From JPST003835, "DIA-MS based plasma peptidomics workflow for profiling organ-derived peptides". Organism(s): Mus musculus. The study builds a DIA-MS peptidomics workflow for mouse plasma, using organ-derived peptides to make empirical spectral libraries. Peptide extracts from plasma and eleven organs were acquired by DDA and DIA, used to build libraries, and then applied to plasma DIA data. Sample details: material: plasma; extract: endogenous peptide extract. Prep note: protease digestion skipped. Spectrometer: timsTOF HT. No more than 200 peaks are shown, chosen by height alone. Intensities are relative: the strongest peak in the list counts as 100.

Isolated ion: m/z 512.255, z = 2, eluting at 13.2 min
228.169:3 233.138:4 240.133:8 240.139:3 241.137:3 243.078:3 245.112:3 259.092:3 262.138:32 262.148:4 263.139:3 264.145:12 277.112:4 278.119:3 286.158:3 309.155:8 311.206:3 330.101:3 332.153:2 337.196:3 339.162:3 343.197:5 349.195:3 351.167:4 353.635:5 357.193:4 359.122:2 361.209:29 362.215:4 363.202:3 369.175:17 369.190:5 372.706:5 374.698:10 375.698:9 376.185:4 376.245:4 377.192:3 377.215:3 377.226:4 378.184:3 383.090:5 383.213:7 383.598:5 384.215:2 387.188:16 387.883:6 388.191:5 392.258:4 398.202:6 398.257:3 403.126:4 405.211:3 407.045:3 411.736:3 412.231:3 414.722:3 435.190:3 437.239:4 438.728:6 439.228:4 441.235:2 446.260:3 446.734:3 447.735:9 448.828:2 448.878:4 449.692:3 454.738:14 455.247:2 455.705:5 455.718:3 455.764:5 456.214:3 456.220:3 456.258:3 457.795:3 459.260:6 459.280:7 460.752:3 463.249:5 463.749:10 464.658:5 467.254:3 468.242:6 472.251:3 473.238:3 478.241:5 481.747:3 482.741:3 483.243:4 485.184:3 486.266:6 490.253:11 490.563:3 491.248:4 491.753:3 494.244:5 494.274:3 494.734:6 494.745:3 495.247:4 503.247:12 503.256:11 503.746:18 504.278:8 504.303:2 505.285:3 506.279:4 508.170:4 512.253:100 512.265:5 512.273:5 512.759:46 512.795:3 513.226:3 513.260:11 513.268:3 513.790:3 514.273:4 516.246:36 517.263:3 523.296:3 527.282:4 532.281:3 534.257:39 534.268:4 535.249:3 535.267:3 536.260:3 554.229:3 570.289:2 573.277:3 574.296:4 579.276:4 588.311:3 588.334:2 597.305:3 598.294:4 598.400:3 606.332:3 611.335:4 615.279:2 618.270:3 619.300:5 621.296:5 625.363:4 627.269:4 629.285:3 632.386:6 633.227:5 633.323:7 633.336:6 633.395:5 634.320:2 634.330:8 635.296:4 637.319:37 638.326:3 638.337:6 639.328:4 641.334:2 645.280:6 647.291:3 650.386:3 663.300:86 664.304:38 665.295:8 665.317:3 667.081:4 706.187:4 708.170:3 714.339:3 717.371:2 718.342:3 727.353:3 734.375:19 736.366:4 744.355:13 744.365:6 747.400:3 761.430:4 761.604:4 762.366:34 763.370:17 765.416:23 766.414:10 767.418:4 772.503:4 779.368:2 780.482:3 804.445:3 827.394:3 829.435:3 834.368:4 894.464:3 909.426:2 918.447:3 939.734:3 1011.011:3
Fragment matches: 262.138 -> y2 +KD; 361.209 -> y3 +V; 490.253 -> y4 +E; 637.319 -> y5 +F; 765.416 -> y6 +K; 383.213 -> y6^2+; 894.464 -> y7 +E; 447.735 -> y7^2+; 259.092 -> b2 +[+42.0106]-SE; 387.188 -> b3 +K; 534.257 -> b4 +F; 663.300 -> b5 +E; 332.153 -> b5^2+; 762.366 -> b6 +V; 245.112 -> y2-NH3; 343.197 -> y3-H2O; 747.400 -> y6-H2O; 374.698 -> y6-NH3^2+; 438.728 -> y7-H2O^2+; 369.175 -> b3-H2O; 516.246 -> b4-H2O; 645.280 -> b5-H2O; 744.355 -> b6-H2O; 734.375 -> a6; 503.247 -> prec-H2O^2+; 503.746 -> prec-NH3^2+; 512.253 -> prec^2+; 228.169 -> internal VK; 376.185 -> internal FEV; 405.211 -> internal EKF; 263.139 -> y2 iso1; 362.215 -> y3 iso1; 388.191 -> b3 iso1; 439.228 -> y7-H2O^2+ iso1; 512.759 -> prec^2+ iso1; 513.260 -> prec^2+ iso2; 638.326 -> y5 iso1; 664.304 -> b5 iso1; 763.370 -> b6 iso1; 766.414 -> y6 iso1; 767.418 -> y6 iso2
Peptide candidates: {"[+42.0106]-SEKFEVKD": "99%"}
PTMs: acetylation on the N-terminus; Formula: C45H70N10O17; Calculated monoisotopic mass: 1022.4920 Da; Bond coverage: 6 of 7; From protein: Galectin-2 (Lgals2, Q9CQW5); Residues whose order the peaks leave open: K7-D8